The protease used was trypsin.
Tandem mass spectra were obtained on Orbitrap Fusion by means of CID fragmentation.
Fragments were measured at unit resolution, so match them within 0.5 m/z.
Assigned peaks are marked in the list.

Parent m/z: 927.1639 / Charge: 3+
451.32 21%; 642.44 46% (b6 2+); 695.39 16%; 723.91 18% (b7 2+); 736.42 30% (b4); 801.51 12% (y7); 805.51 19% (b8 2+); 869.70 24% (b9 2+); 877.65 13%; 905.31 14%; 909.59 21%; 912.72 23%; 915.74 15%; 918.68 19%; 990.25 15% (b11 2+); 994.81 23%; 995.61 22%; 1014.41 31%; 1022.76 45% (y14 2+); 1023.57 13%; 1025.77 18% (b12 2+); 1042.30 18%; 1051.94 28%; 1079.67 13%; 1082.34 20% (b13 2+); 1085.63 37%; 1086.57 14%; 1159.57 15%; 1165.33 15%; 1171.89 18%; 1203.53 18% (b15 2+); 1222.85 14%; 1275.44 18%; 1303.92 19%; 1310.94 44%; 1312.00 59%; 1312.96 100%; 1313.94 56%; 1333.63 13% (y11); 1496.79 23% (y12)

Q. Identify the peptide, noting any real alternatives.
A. [+304.2071]-SQTDK[+304.2071]DYYQLQAILEAER, probability 99%

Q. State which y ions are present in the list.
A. y7, y11, y12 and y14.

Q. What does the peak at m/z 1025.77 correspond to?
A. The identity of the m/z 1025.77 peak is b12 2+: the first 12 residues (SQTDKDYYQLQA), charge 2+.